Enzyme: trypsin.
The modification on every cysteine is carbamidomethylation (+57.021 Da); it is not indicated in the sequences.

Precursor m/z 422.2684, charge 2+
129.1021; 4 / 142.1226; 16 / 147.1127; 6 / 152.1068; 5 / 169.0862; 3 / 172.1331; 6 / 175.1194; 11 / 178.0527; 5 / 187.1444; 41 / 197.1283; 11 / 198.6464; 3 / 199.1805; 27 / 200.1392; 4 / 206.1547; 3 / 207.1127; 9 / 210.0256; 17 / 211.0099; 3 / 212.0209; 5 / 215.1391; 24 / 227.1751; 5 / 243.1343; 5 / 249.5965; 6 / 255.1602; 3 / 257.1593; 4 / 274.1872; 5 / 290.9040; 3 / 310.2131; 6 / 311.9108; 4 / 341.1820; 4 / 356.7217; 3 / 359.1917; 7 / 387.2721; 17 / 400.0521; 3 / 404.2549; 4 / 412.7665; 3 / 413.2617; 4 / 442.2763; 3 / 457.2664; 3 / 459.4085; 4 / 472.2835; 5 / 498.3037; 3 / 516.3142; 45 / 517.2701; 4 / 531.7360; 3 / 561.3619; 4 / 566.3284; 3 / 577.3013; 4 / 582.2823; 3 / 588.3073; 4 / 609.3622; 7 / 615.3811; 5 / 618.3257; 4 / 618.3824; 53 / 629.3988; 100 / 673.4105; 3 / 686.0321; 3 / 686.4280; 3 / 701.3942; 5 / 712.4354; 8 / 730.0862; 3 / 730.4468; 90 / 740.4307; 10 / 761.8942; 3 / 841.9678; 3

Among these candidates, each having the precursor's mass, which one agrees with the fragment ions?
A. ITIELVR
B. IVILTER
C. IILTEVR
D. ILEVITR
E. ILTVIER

Option A.

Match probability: 99%
Assigned peaks:
175.1194  y1
187.1444  a2
197.1283  b2-H2O
215.1391  b2
243.1343  int. IE
257.1593  y2-NH3
274.1872  y2
310.2131  b3-H2O
356.7217  y6-H2O^2+
387.2721  y3
413.2617  precursor-H2O^2+
457.2664  b4
498.3037  y4-H2O
516.3142  y4
629.3988  y5
712.4354  y6-H2O
730.4468  y6